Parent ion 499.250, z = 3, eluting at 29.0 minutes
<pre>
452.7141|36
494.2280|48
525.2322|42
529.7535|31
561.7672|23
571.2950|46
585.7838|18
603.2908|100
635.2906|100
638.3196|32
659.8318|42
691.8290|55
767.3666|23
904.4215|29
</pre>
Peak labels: 525.2322 is y5 | 638.3196 is y6 +L | 767.3666 is y7 +E | 904.4215 is y8 +H | 452.7141 is y8^2 | 635.2906 is y11^2 +FAM(+15.99) | 691.8290 is y12^2 +L | 603.2908 is y11-CH4SO^2 | 659.8318 is y12-CH4SO^2
Plausible peptides: {"ILFAM(+15.99)HELGM(+15.99)SSK": "secure, 99%"}
Explained intensity: 73% | Bond coverage: 6 of 12

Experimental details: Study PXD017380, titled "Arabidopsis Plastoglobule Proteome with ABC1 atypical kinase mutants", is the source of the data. The specimen is from Arabidopsis thaliana. Enzymatic digestion was performed using trypsin. The mass spectrometer was Q Exactive.